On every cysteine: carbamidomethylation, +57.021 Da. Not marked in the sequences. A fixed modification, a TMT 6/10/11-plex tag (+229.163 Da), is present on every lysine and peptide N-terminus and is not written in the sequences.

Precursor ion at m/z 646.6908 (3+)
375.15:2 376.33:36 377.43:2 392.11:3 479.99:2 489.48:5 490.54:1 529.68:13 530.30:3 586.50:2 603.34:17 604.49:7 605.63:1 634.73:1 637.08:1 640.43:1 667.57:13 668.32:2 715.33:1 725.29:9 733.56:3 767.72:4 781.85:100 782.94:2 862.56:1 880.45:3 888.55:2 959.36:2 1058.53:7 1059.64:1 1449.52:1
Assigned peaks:
y1: 376.33
y1 iso1: 377.43
y2: 489.48
y2 iso1: 490.54
b8^2: 529.68
b9^2: 603.34
b10^2: 667.57
b11^2: 725.29
y4: 733.56
b12^2: 781.85
y5: 880.45
b6: 888.55
b7: 959.36
b8: 1058.53
b8 iso1: 1059.64
Shortlist:
* ADMVIEAVFEDIK (confidence 99%)
Elemental formula: C82[13C]8H146N16[15N]2O26S
Backbone bonds with an ion: 7 of 12
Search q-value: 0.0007
Residues whose order the peaks leave open: A1-E6

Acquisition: Sample origin: Sparus aurata. Digestion protease: trypsin. How were the ions fragmented? By CID. MS2 resolution: low (0.5 m/z tolerance).